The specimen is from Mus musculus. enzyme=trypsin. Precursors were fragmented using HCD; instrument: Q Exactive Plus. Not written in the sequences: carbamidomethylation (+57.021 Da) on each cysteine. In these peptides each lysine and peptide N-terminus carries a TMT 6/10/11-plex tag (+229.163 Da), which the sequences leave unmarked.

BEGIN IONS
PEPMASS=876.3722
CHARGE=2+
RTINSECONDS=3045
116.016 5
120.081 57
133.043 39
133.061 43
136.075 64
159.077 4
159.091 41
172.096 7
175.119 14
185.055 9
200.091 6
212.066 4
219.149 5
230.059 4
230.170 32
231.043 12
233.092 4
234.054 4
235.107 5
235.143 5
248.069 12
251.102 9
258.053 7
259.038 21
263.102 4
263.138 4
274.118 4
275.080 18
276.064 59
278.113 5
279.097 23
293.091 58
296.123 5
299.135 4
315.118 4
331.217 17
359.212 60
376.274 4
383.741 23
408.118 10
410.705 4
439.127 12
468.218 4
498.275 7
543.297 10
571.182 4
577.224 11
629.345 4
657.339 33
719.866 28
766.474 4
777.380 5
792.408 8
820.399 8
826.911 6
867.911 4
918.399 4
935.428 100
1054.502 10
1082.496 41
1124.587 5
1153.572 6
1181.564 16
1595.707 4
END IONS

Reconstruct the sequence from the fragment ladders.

For the precursor at m/z 876.3722 in charge state 2+, the neutral mass is 1750.730 Da.

y ladder (C-terminus first), start = water + proton (19.018):
y1 133.061: +114.043 = N
y2 293.091: +160.030 = C(+57.02)
y3 408.118: +115.027 = D
y4 571.182: +163.064 = Y
The gap from the last y ion to the whole peptide (MH+) is 1180.56, which corresponds to an unresolved gap

b-ion ladder, read starting at the N-terminus, from a single proton (1.007):
b1 359.212: +358.205 = E with the terminal +229.16
b3 543.297: +184.085 = a gap that could be P + S
b4 657.339: +114.042 = N
b5 820.399: +163.060 = Y
b6 935.428: +115.029 = D
b7 1082.496: +147.068 = F
b8 1181.564: +99.068 = V

Partial sequence: E(184.085 Da)NYDFVYDCN.

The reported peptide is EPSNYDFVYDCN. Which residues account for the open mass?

Gap 184.085 -> PS (184.085)
Whole peptide: calculated 1750.735 Da, measured 1750.730.

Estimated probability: 99%
Fragment assignments: 935.428 (b6); 136.075 (imm Y); 359.212 (b1); 276.064 (y2-NH3); 293.091 (y2); 120.081 (imm F); 133.061 (y1); 1082.496 (b7); 133.043 (imm C(cam)); 657.339 (b4); 230.170 (intact tag); 279.097 (internal YD); 275.080 (y2-H2O); 331.217 (a1); 1181.564 (b8); 439.127 (internal YDC); 577.224 (internal PSNYD); 408.118 (y3); 1054.502 (a7); 543.297 (b3); 251.102 (internal YD-CO); 820.399 (b5); 792.408 (a5); 1153.572 (a8); 235.143 (internal VY-CO); 278.113 (internal NY); 235.107 (internal DF-CO); 918.399 (b6-NH3); 571.182 (y4); 299.135 (internal PSN); 263.102 (internal DF); 263.138 (internal VY); 629.345 (a4)